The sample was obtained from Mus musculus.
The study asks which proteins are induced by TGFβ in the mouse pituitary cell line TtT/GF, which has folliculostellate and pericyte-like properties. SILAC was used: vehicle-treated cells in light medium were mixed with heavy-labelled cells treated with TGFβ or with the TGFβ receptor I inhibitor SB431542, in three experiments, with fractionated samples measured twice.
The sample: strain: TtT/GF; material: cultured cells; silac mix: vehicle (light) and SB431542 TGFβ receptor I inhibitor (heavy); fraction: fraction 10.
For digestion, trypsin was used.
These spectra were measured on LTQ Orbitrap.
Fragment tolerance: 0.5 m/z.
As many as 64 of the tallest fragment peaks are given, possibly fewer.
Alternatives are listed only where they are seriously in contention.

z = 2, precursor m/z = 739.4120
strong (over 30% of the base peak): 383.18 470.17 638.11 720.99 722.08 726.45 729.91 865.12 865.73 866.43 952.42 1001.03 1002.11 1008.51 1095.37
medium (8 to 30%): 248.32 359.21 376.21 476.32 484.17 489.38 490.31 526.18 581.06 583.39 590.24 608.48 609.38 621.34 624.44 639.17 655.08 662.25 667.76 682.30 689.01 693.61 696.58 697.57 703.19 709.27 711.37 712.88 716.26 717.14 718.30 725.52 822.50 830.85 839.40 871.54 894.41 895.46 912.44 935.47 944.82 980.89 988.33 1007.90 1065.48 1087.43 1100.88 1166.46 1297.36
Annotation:
383.18,y3
470.17,y4
583.39,y5
711.37,y6
839.40,y7
952.42,y8
1065.48,y9
526.18,b5
895.46,b8
1008.51,b9
1166.46,b11
935.47,y8-NH3
621.34,b6-H2O
ID: DSPLLLQQISAMR[+6.0201]
Posterior probability: 0.99
PTMs: a heavy SILAC label on R13
Chemical formula: C57[13C]6H110N18O20S
Mass error: +1.9 ppm
Organism: Mus musculus
Neutral mass: 1476.809 Da
Order taken from the database: D1-L4, M12-R13